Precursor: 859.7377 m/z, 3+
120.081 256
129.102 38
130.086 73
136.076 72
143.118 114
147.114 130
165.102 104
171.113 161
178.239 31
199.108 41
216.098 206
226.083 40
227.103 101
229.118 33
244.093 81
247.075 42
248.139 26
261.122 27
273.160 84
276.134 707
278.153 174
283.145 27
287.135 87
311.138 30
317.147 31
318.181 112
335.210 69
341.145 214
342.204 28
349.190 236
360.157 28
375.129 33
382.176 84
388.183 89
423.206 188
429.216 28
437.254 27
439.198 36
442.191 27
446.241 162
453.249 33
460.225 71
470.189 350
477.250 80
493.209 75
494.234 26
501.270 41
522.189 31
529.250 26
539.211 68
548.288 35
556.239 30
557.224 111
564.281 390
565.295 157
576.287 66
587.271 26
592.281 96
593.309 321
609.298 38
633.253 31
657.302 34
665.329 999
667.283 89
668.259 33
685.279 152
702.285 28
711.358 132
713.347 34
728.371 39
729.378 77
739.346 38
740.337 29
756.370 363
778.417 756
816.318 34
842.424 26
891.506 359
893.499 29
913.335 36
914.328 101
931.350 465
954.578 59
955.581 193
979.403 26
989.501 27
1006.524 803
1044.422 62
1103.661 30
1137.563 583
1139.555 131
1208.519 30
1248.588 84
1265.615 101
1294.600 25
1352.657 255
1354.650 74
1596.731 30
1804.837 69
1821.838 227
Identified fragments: {"immonium F": 120.081, "y1-H2O": 129.102, "y1-NH3": 130.086, "immonium Y": 136.076, "a2": 143.118, "y1": 147.114, "b2": 171.113, "int. PE-CO": 199.108, "int. SQ": 216.098, "int. EN-H2O": 226.083, "int. PE": 227.103, "int. DL": 229.118, "int. EN": 244.093, "int. MD": 247.075, "int. FQ-CO": 248.139, "int. YP": 261.122, "int. FQ": 276.134, "y2": 278.153, "int. FY-CO": 283.145, "int. SQA": 287.135, "int. FY": 311.138, "int. TSQ": 317.147, "b3": 318.181, "int. PEN": 341.145, "int. DLL": 342.204, "y3": 349.190, "int. MDL": 360.157, "int. TSQA": 388.183, "int. FQF": 423.206, "b4-NH3": 429.216, "int. QFY": 439.198, "b4": 446.241, "y4-NH3": 460.225, "int. PENE": 470.189, "y4": 477.250, "int. PENES": 557.224, "y5": 564.281, "b5-NH3": 576.287, "b5": 593.309, "y6": 665.329, "int. PENESQ": 685.279, "b6-NH3": 739.346, "b6": 756.370, "y7": 778.417, "y8": 891.506, "y9-NH3": 989.501, "y9": 1006.524, "y10": 1137.563, "b10-NH3": 1208.519, "y11-NH3": 1248.588, "y11": 1265.615, "y12": 1352.657, "y16": 1821.838}
Hits:
* AVFQFYPENESQMDLLTSQAMK	secure, 99%
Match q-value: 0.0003 | Taxon: Trichoplusia ni | Stretches of unproven order: A1-V2, P7-E10

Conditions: Species in the dataset: Spodoptera frugiperda and Trichoplusia ni. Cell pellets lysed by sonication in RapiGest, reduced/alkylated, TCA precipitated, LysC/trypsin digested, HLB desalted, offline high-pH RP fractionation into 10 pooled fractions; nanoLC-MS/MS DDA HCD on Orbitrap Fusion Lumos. Sample conditions: strain: High Five; material: cells; extract: tryptic peptides, high pH reversed-phase prefractionated; method: MaxQuant Andromeda peak list, HCD FTMS. Digestion of the proteins employed trypsin. Fragment m/z values are singly charged equivalents where a charge could be assigned, and as recorded otherwise.